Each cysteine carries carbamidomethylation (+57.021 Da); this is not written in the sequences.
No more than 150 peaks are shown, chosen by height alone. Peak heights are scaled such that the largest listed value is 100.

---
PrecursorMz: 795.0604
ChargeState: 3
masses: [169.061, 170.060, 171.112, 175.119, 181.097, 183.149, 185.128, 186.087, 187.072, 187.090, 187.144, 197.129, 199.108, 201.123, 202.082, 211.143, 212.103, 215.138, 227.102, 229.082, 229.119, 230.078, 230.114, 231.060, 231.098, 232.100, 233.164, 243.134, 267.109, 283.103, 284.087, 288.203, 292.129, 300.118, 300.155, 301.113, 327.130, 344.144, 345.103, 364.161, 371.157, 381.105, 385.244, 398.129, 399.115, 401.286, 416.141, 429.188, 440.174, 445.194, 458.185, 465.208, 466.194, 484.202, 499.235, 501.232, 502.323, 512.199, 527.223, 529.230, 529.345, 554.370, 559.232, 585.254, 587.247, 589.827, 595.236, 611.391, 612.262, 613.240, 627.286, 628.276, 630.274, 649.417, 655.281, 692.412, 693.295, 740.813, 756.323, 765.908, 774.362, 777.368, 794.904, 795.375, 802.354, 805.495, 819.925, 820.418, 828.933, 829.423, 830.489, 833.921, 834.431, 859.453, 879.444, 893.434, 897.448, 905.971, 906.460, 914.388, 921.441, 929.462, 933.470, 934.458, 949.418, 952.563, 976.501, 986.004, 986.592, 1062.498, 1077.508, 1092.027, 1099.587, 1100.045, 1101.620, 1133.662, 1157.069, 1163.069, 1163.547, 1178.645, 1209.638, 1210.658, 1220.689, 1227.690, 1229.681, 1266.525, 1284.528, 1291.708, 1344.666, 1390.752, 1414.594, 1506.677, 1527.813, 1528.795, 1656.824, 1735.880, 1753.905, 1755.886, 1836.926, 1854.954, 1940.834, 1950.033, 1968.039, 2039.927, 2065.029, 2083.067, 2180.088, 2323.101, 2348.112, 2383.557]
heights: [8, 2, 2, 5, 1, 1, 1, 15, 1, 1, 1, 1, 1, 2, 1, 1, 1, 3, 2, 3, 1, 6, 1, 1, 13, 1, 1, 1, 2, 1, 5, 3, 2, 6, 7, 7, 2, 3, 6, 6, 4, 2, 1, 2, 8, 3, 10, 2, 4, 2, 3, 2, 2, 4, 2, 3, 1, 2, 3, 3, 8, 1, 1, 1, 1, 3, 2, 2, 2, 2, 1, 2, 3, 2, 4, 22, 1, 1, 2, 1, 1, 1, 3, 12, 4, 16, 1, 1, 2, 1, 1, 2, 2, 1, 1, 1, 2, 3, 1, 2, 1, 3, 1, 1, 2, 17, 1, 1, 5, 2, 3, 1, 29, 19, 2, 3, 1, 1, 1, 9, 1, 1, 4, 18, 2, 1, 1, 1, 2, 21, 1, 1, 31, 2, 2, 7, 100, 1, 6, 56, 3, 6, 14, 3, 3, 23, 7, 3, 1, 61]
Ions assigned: 169.06 -> b2-NH3+ | 171.11 -> internal TP-CO | 175.12 -> y1+ | 181.10 -> internal TP-H2O | 186.09 -> b2+ | 187.09 -> b2+ 13C | 187.14 -> internal LT-CO | 197.13 -> internal LT-H2O | 199.11 -> internal TP | 201.12 -> internal DL-CO | 202.08 -> internal ND-CO | 215.14 -> internal LT | 227.10 -> internal PE | 229.12 -> internal DL | 230.08 -> internal ND | 231.06 -> internal DD | 267.11 -> internal EH | 283.10 -> b3-H2O+ | 284.09 -> b3-NH3+ | 288.20 -> y2+ | 292.13 -> internal YQ | 301.11 -> b3+ | 344.14 -> internal DDL | 345.10 -> internal NDD | 364.16 -> internal PEH | 398.13 -> b4-H2O+ | 399.12 -> b4-NH3+ | 401.29 -> y3+ | 416.14 -> b4+ | 429.19 -> internal HYQ | 445.19 -> internal DDLT | 458.19 -> internal NDDL | 465.21 -> internal TPEH | 501.23 -> a5+ | 512.20 -> b5-NH3+ | 527.22 -> internal PEHY | 529.23 -> b5+ | 529.35 -> y4+ | 612.26 -> b6-H2O+ | 630.27 -> b6+ | 655.28 -> internal PEHYQ | 692.41 -> y5+ | 802.35 -> internal PEHYQF | 805.50 -> y6+ | 819.93 -> y12-H2O++ | 828.93 -> y12++ | 952.56 -> y7+ | 1210.66 -> y9-NH3+ | 1227.69 -> y9+ | 1390.75 -> y10+ | 1414.59 -> b12-NH3+ | 1527.81 -> y11+ | 1753.91 -> y13+ | 1854.95 -> y14+ | 1950.03 -> y15-H2O+ | 1968.04 -> y15+ | 2083.07 -> y16+ | 2180.09 -> y17-H2O+
Best candidate: ANDDLTPEHYQFFLYQLLR - 99%
Mods: none
Monoisotopic mass: 2382.1644 Da
Precursor error: -2.1 ppm
Share of listed intensity explained: 61%
Bonds covered: 16 of 18
Residues the ladder does not order: A1-N2, Q11-F12

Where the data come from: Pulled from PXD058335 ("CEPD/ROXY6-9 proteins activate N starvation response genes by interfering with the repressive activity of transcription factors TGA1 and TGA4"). Sample species: Arabidopsis thaliana. Sample details: strain: Col-0; material: root; treatment: biotin 150 µM, 1 h; extract: streptavidin pull-down of biotinylated proteins. Enzymatic digestion was performed using trypsin. The instrument in this experiment was Q Exactive HF. Where isotope peaks gave a fragment's charge, it was converted to its singly charged m/z.